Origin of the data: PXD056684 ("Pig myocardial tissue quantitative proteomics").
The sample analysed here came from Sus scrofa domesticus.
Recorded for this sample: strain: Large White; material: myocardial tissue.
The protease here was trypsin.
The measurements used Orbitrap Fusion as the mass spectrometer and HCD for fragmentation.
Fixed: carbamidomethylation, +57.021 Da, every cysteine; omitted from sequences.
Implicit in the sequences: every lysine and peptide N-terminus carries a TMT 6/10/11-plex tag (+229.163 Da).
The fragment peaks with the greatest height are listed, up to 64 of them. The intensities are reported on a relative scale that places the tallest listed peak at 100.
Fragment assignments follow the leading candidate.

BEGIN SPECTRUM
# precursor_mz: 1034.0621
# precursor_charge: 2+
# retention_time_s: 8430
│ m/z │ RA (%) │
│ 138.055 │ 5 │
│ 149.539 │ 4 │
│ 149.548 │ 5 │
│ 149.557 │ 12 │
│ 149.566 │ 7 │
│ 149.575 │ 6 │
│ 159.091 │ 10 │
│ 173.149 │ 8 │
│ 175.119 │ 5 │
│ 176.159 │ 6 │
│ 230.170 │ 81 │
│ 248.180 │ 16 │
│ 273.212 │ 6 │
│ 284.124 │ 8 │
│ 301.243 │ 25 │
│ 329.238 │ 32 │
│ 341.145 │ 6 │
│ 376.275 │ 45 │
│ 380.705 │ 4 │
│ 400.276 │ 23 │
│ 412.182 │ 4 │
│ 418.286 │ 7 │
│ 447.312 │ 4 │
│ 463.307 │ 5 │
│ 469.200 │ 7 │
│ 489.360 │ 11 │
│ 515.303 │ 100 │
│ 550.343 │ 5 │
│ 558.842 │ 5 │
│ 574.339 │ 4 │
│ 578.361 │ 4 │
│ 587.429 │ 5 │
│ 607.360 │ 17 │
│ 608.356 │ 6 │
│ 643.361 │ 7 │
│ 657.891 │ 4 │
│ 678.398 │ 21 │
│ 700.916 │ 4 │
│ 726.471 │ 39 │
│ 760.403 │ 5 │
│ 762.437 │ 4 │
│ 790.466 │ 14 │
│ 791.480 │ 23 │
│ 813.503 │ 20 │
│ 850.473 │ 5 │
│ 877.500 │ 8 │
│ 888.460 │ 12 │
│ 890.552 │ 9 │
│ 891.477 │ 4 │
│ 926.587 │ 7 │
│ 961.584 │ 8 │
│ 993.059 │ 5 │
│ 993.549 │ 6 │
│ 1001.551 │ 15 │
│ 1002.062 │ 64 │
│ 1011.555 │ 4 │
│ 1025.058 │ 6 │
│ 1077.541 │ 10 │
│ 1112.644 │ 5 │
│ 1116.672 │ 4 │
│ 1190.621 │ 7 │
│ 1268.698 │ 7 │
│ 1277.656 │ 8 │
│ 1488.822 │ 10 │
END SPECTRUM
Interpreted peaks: 376.28 is y1; 489.36 is y2; 790.47 is y5; 877.50 is y6; 329.24 is b1; 400.28 is b2; 515.30 is b3; 643.36 is b5; 891.48 is b7; 1077.54 is b9; 1190.62 is b10; 1277.66 is b11; 301.24 is a1; 1025.06 is parent-H2O 2+; 230.17 is tag ion
Call: VAN[Deamidated]GAFTGEISP[Oxidation]GMIK, probability 0.75 / VAN[Deamidated]GAFTGEISPGM[Oxidation]IK, probability 0.25
Positional isomers that this scan does not fully resolve.
Precursor neutral mass: 2066.110 Da